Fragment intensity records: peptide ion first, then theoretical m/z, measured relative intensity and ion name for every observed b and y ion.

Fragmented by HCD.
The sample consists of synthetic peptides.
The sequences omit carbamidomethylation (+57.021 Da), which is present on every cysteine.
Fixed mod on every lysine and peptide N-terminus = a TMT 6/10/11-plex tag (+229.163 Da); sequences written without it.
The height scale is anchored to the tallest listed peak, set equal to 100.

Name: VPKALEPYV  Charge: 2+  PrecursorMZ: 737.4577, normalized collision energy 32
(281.150 9) [y2]
(329.239 46) [b1]
(378.202 24) [y3]
(427.797 9) [b4++]
(484.339 19) [b5++]
(507.245 2) [y4]
(548.860 100) [b6++]
(573.342 3) [y8++]
(597.387 17) [b7++]
(678.918 35) [b8++]
(854.586 3) [b4]
(967.670 6) [b5]
(1096.713 19) [b6]
(1145.677 32) [y8]

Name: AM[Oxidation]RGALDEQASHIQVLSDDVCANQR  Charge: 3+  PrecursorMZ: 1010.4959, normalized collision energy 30
(175.119 11) [y1]
(480.760 28) [b7++]
(609.311 6) [b9++]
(644.829 11) [b10++]
(648.288 17) [y5]
(688.346 11) [b11++]
(747.357 39) [y6]
(756.875 100) [b12++]
(813.417 61) [b13++]
(827.902 17) [y14++]
(862.384 33) [y7]
(871.418 6) [y15++]
(877.446 89) [b14++]
(926.980 67) [b15++]
(960.513 22) [b7]
(977.411 17) [y8]
(983.523 94) [b16++]
(1027.039 11) [b17++]
(1035.487 17) [y18++]
(1064.443 78) [y9]
(1084.552 17) [b18++]
(1142.065 33) [b19++]
(1177.527 94) [y10]
(1191.600 6) [b20++]
(1276.595 50) [y11]
(1288.652 6) [b10]
(1375.684 11) [b11]
(1404.654 67) [y12]
(1517.738 28) [y13]

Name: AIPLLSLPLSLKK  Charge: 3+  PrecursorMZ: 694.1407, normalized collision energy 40
(301.207 92) [b1]
(367.270 2) [y2++]
(376.276 18) [y1]
(414.291 100) [b2]
(423.812 2) [y3++]
(467.328 12) [y4++]
(511.344 4) [b3]
(572.397 53) [y6++]
(624.428 36) [b4]
(628.939 5) [y7++]
(672.455 9) [y8++]
(728.997 8) [y9++]
(733.534 13) [y2]
(737.512 17) [b5]
(785.539 5) [y10++]
(824.544 26) [b6]
(834.065 21) [y11++]
(846.618 8) [y3]
(933.650 20) [y4]
(937.628 7) [b7]
(1046.734 5) [y5]
(1143.786 70) [y6]
(1256.871 7) [y7]
(1343.903 9) [y8]

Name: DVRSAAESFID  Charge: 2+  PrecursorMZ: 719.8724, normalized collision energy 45
(134.045 4) [y1]
(247.129 19) [y2]
(345.197 85) [b1]
(379.722 16) [b5++]
(415.240 26) [b6++]
(444.266 21) [b2]
(479.761 100) [b7++]
(523.277 57) [b8++]
(596.812 10) [b9++]
(600.367 8) [b3]
(653.354 5) [b10++]
(687.399 3) [b4]
(758.436 5) [b5]
(829.473 8) [b6]
(958.516 21) [b7]
(1045.548 13) [b8]
(1094.548 17) [y10]
(1192.616 2) [b9]

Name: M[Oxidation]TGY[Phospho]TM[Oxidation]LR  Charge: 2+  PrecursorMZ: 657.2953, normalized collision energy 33
(175.119 100) [y1]
(288.203 15) [y2]
(377.206 26) [b1]
(478.253 6) [b2]
(778.304 7) [b4]
(836.337 24) [y6]
(879.352 9) [b5]
(937.385 16) [y7]
(1026.387 9) [b6]
(1139.472 12) [b7]

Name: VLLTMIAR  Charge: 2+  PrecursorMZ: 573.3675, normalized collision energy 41
(175.119 100) [y1]
(246.156 12) [y2]
(329.239 54) [b1]
(359.240 8) [y3]
(442.323 44) [b2]
(490.281 8) [y4]
(555.407 46) [b3]
(591.328 17) [y5]
(656.454 97) [b4]
(704.412 22) [y6]
(787.495 56) [b5]
(817.496 50) [y7]
(900.579 12) [b6]

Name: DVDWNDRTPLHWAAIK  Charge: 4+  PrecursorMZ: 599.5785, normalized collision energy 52
(345.197 65) [b1]
(376.276 100) [y1]
(444.266 20) [b2]
(489.360 35) [y2]
(559.292 96) [b3]
(560.397 34) [y3]
(565.775 29) [b7++]
(616.299 8) [b8++]
(631.434 29) [y4]
(664.825 6) [b9++]
(721.367 7) [b10++]
(745.372 9) [b4]
(817.513 2) [y5]
(859.415 11) [b5]
(974.442 19) [b6]

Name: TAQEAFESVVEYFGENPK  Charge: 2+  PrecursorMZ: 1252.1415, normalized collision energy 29
(331.218 10) [b1]
(376.276 10) [y1]
(402.255 10) [b2]
(473.328 100) [y2]
(530.314 20) [b3]
(587.371 40) [y3]
(659.356 30) [b4]
(730.393 30) [b5]
(773.435 40) [y5]
(877.462 20) [b6]
(920.504 30) [y6]
(1006.504 40) [b7]
(1083.567 30) [y7]
(1093.536 20) [b8]
(1192.605 30) [b9]
(1212.610 30) [y8]
(1291.673 30) [b10]
(1311.678 30) [y9]
(1410.747 10) [y10]
(1420.716 30) [b11]
(1497.779 30) [y11]
(1583.779 20) [b12]
(1626.821 10) [y12]
(1730.848 10) [b13]
(1773.890 10) [y13]
(1916.911 10) [b15]

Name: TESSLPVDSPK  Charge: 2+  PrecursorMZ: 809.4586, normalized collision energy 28
(331.218 8) [b1]
(376.276 16) [y1]
(460.260 15) [b2]
(473.328 30) [y2]
(547.292 8) [b3]
(560.361 100) [y3]
(634.325 23) [b4]
(675.387 9) [y4]
(747.409 55) [b5]
(774.456 2) [y5]
(844.461 2) [b6]
(871.509 47) [y6]
(943.530 5) [b7]
(984.593 4) [y7]
(1058.557 45) [b8]
(1071.625 3) [y8]
(1145.589 6) [b9]
(1158.657 4) [y9]
(1287.699 2) [y10]

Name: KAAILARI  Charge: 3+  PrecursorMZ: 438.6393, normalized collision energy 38
(132.102 7) [y1]
(288.203 3) [y2]
(294.218 18) [b1++]
(329.736 20) [b2++]
(359.240 10) [y3]
(365.255 68) [b3++]
(421.797 100) [b4++]
(472.324 17) [y4]
(478.339 83) [b5++]
(513.857 40) [b6++]
(585.408 8) [y5]
(587.428 2) [b1]
(656.445 7) [y6]
(658.465 2) [b2]
(727.482 12) [y7]
(729.502 3) [b3]
(842.586 3) [b4]